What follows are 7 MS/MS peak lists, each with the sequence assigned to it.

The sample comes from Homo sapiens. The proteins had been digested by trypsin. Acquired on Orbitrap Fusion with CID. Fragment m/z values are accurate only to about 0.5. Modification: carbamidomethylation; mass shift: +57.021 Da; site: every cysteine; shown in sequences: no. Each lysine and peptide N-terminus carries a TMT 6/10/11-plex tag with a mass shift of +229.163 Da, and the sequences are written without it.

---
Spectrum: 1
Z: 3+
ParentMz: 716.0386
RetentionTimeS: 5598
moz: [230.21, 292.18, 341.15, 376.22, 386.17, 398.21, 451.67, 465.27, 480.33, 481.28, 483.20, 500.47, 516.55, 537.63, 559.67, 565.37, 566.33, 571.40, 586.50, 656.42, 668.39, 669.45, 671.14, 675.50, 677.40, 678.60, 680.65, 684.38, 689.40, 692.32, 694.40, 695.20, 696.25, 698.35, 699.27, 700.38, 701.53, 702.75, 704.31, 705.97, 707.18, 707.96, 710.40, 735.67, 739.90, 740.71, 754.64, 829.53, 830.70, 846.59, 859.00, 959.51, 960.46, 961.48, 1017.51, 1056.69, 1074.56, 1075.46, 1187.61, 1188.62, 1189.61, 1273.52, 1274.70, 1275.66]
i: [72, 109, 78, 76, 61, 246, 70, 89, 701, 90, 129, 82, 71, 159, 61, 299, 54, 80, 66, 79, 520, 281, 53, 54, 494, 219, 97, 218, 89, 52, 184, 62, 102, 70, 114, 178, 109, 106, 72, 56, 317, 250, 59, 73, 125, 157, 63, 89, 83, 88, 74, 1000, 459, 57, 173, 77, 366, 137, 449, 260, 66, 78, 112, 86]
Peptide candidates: {"GVSGFPGADGIPGHPGQGGPR": "90%"}
What each peak is: 480.33 (y10++), 537.63 (b10++), 565.37 (y12++), 571.40 (y6), 668.39 (y7), 669.45 (y7 13C), 677.40 (b5), 678.60 (b5 13C), 735.67 (y16++), 739.90 (b14++), 959.51 (y10), 960.46 (y10 13C), 1017.51 (b9), 1074.56 (b10), 1075.46 (b10 13C), 1187.61 (b11), 1188.62 (b11 13C)

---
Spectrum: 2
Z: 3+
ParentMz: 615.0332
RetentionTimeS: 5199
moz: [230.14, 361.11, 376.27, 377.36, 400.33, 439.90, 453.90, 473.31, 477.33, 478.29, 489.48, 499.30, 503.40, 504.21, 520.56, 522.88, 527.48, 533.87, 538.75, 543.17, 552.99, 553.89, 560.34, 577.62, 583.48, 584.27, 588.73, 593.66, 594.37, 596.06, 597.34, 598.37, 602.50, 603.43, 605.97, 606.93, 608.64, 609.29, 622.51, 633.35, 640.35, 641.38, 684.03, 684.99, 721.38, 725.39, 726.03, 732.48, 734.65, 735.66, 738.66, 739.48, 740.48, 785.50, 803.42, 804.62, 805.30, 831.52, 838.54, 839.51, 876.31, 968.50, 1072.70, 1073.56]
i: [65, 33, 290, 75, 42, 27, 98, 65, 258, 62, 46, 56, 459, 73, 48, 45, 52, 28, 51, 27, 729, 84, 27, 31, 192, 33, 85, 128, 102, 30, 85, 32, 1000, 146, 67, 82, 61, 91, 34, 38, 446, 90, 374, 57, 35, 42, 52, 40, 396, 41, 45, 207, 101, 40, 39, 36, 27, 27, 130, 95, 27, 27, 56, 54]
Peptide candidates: {"HPLSNQVVVYTK": "99%"}
What each peak is: 376.27 (y1), 377.36 (y1 13C), 453.90 (b6++), 477.33 (y2), 478.29 (y2 13C), 503.40 (b7++), 552.99 (b8++), 593.66 (b9-H2O++ or b9-NH3++), 602.50 (b9++), 609.29 (p-H2O+++), 640.35 (y3), 641.38 (y3 13C), 684.03 (b10++), 734.65 (b11++), 739.48 (y4), 740.48 (y4 13C), 838.54 (y5)

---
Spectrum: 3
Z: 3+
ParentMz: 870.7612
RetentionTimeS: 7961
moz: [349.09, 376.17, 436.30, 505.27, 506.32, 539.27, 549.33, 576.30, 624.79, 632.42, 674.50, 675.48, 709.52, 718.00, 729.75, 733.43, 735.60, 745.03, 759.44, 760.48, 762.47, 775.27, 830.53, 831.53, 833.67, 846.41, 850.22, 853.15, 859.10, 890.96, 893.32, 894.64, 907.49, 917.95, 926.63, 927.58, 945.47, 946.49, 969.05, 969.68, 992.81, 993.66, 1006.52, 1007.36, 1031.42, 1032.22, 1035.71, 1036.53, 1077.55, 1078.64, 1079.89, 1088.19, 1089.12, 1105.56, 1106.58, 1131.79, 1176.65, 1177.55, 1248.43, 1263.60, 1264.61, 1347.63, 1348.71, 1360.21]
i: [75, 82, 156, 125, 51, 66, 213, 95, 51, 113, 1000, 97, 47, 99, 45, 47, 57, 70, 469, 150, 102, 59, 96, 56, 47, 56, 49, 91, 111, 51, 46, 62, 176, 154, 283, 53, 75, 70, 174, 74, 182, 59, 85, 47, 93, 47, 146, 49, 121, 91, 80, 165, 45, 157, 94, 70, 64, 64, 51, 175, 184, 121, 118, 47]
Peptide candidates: {"DSSLTCLAGNVSACDAPILSSSR": "99%"}
What each peak is: 349.09 (y3), 436.30 (y4), 549.33 (y5), 632.42 (b4 or y12++), 674.50 (b11++), 718.00 (b12++), 733.43 (b5), 759.44 (y7), 760.48 (y7 13C), 830.53 (y8), 831.53 (y8 13C), 890.96 (b15++), 893.32 (b6), 926.63 (b16++), 945.47 (y9), 1006.52 (b7), 1007.36 (b7 13C), 1031.42 (b18++), 1077.55 (b8), 1078.64 (b8 13C), 1088.19 (b19++), 1105.56 (y10), 1106.58 (y10 13C), 1131.79 (b20++), 1176.65 (y11), 1263.60 (y12), 1347.63 (b11), 1348.71 (b11 13C)

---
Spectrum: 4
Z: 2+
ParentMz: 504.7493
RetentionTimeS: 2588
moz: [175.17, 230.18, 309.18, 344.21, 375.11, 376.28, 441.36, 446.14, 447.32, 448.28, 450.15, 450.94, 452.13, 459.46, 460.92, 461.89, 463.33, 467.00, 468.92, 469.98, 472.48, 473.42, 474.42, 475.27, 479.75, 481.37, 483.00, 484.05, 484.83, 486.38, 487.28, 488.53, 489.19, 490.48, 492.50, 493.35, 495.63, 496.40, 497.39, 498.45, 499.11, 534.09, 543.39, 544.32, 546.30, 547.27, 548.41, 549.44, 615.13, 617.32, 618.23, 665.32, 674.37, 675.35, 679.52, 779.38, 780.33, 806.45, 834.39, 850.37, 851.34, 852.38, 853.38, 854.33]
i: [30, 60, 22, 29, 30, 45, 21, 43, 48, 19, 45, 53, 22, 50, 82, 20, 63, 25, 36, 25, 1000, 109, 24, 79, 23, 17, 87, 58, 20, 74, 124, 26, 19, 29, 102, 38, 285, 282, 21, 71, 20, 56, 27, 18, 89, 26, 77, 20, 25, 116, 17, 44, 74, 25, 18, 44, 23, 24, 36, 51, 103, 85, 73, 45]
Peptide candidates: {"NMAAGCR": "98%"}
What each peak is: 175.17 (y1), 344.21 (b1), 375.11 (y3-NH3), 446.14 (y4-NH3), 447.32 (a2), 475.27 (b2), 495.63 (p-H2O++), 546.30 (b3), 547.27 (b3 13C), 617.32 (b4), 618.23 (b4 13C), 665.32 (y6), 674.37 (b5), 675.35 (b5 13C), 834.39 (b6)

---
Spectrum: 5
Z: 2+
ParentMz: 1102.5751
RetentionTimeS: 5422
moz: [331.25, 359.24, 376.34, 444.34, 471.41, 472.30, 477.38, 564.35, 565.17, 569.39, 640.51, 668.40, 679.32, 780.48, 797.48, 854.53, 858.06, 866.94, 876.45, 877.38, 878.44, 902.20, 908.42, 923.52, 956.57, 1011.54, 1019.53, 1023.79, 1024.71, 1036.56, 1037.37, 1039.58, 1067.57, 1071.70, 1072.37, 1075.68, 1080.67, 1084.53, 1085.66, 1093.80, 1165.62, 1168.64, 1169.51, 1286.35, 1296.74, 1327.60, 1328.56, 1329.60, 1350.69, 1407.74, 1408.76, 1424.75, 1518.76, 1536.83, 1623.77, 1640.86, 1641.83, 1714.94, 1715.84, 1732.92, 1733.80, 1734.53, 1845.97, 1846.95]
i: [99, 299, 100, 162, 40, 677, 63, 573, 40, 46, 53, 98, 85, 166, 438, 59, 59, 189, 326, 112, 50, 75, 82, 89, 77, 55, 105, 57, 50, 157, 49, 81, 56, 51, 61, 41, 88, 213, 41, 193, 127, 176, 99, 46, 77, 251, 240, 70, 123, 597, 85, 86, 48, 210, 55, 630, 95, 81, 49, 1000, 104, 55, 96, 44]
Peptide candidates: {"EIPVEGGQEQQTDSTK": "99%"}
What each peak is: 331.25 (a1), 359.24 (b1), 376.34 (y1), 444.34 (a2), 472.30 (b2), 477.38 (y2), 564.35 (y3), 565.17 (y3 13C), 569.39 (b3), 640.51 (a4), 668.40 (b4), 679.32 (y4), 780.48 (y5), 797.48 (b5), 854.53 (b6), 858.06 (y14-H2O++), 866.94 (y14++), 908.42 (y6), 923.52 (y15++), 1011.54 (a8), 1019.53 (y7-NH3), 1036.56 (y7), 1037.37 (y7 13C), 1039.58 (b8), 1093.80 (p-H2O++), 1165.62 (y8), 1168.64 (b9), 1169.51 (b9 13C), 1296.74 (b10), 1350.69 (y10), 1407.74 (y11), 1408.76 (y11 13C), 1424.75 (b11), 1518.76 (y12-H2O), 1536.83 (y12), 1623.77 (b13-NH3), 1640.86 (b13), 1641.83 (b13 13C), 1714.94 (y14-H2O), 1732.92 (y14), 1733.80 (y14 13C), 1845.97 (y15), 1846.95 (y15 13C)

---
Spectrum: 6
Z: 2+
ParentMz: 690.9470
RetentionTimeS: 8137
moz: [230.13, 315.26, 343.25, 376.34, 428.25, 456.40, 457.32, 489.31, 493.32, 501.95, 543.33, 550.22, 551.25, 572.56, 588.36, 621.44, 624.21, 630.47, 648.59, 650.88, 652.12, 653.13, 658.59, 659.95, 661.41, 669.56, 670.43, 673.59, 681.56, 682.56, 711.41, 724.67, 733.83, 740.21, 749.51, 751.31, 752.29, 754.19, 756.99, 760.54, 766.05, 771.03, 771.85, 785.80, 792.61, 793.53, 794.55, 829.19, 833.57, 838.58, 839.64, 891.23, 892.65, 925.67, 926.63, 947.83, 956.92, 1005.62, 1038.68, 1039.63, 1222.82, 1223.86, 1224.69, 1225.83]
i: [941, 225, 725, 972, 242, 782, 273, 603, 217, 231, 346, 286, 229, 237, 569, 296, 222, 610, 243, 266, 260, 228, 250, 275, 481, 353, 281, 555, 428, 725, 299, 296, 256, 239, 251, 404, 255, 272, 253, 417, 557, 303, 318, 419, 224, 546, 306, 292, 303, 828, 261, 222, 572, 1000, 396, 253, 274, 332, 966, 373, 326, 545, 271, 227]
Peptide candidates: {"ILSSYVLK": "99%"}
What each peak is: 315.26 (a1), 343.25 (b1), 376.34 (y1), 428.25 (a2), 456.40 (b2), 457.32 (b2 13C), 489.31 (y2), 543.33 (b3), 588.36 (y3), 630.47 (b4), 751.31 (y4), 752.29 (y4 13C), 793.53 (b5), 794.55 (b5 13C), 838.58 (y5), 839.64 (y5 13C), 892.65 (b6), 925.67 (y6), 926.63 (y6 13C), 1005.62 (b7), 1038.68 (y7), 1039.63 (y7 13C)

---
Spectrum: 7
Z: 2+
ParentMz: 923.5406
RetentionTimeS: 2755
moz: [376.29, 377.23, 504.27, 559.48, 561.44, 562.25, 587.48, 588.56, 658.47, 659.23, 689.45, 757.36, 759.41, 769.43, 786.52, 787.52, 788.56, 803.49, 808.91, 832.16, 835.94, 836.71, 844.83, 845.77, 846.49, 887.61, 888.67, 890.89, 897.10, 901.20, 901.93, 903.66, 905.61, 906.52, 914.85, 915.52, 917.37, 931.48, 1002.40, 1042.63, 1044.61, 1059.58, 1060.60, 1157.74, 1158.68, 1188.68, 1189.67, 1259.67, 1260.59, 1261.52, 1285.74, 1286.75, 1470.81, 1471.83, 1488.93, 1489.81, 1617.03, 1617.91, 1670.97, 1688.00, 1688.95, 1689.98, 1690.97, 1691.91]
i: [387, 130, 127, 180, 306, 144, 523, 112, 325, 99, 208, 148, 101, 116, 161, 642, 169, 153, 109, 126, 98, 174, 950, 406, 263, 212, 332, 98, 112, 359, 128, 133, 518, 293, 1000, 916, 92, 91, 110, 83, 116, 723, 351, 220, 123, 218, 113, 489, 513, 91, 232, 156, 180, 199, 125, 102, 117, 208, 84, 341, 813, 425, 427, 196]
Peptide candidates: {"KAEGAQNQGQK": "99%"}
What each peak is: 376.29 (y1), 377.23 (y1 13C), 504.27 (y2), 559.48 (a1), 561.44 (y3), 562.25 (y3 13C), 587.48 (b1), 588.56 (b1 13C), 658.47 (b2), 689.45 (y4), 759.41 (a3), 769.43 (b3-H2O), 786.52 (y5-NH3), 787.52 (b3), 788.56 (b3 13C), 803.49 (y5), 887.61 (a5), 914.85 (p-H2O++), 915.52 (b5), 931.48 (y6), 1042.63 (y8-NH3), 1059.58 (y8), 1060.60 (y8 13C), 1157.74 (b7), 1158.68 (b7 13C), 1188.68 (y9), 1189.67 (y9 13C), 1259.67 (y10), 1285.74 (b8), 1286.75 (b8 13C), 1470.81 (b10), 1471.83 (b10 13C)